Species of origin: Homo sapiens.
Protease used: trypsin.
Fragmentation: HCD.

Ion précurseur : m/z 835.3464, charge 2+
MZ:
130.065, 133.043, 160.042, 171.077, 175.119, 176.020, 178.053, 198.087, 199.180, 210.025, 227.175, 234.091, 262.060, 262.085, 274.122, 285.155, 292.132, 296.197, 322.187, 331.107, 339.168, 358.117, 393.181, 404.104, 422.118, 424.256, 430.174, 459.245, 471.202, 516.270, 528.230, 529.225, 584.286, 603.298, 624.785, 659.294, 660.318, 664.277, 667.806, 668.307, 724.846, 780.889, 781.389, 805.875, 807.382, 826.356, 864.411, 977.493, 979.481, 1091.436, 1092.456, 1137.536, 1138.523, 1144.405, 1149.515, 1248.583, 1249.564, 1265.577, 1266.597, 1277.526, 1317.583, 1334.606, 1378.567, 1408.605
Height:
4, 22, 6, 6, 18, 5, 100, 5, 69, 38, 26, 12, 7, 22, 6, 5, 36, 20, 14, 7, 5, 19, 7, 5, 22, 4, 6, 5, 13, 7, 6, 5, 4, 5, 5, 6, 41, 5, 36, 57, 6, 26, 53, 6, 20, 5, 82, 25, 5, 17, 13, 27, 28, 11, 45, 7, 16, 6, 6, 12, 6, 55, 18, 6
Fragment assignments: 292.13 y2 +C(+57.02)I; 393.18 y3 +T; 1149.52 y10; 1248.58 y11 +V; 624.79 y11++; 1408.61 y12 +C(+57.02); 262.09 b2 +C(+57.02)T; 422.12 b3 +C(+57.02); 1091.44 b10; 1277.53 b11 +W; 1378.57 b12 +T; 274.12 y2-H2O; 404.10 b3-H2O; 133.04 a1; 234.09 a2; 826.36 parent-H2O++
Peptide matches:
1. C(+57.02)TC(+57.02)VGNGRGEWTC(+57.02)I (very likely)
Mods: carbamidomethylation on C1, carbamidomethylation on C3 and carbamidomethylation on C13
Elemental formula: C66H104N22O23S3
Monoisotopic mass: 1668.6807 Da
Error: -1.5 ppm
From protein: Fibronectin (FN1, P02751)
Protein positions: 496-509
Protein's organism: Homo sapiens
Neutral mass: 1668.678 Da
Specificity: one end was not made by the enzyme
Stretches of unproven order: C1-T2, G5-E10, C13-I14